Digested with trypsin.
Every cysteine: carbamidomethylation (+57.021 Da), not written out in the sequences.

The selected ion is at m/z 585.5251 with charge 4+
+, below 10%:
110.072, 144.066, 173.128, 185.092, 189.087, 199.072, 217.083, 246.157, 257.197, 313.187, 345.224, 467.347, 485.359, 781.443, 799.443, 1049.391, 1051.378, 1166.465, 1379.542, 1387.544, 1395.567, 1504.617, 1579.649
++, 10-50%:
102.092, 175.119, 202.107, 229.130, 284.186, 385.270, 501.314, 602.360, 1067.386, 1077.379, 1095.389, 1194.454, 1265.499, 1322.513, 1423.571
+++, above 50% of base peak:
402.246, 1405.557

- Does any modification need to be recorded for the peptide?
  None.

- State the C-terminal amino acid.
  R, arginine.

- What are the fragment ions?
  {"175.119": "y(1)", "246.157": "y(2)", "345.224": "y(3)", "402.246": "y(4)", "501.314": "y(5)", "602.360": "y(6)", "217.083": "b(2)", "1095.389": "b(10)", "1194.454": "b(11)", "1265.499": "b(12)", "1322.513": "b(13)", "1423.571": "b(14)", "1579.649": "b(16)", "229.130": "y(2)-NH3", "799.443": "y(9)-H2O", "199.072": "b(2)-H2O", "1077.379": "b(10)-H2O", "1405.557": "b(14)-H2O", "1504.617": "b(15)-H2O", "189.087": "a(2)", "1166.465": "a(11)", "1395.567": "a(14)", "110.072": "Imm-H"}

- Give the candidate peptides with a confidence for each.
  DTDCNGHGTHVAGTVGGTTVGVAR
Match confidence: 99%

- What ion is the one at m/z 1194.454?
  The ion b(11) accounts for m/z 1194.454: the first 11 residues (DTDCNGHGTHV), charge 1+.

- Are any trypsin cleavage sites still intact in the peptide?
  None present.

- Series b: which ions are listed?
  b2, b10, b11, b12, b13, b14 and b16.

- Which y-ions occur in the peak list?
  y1, y2, y3, y4, y5 and y6.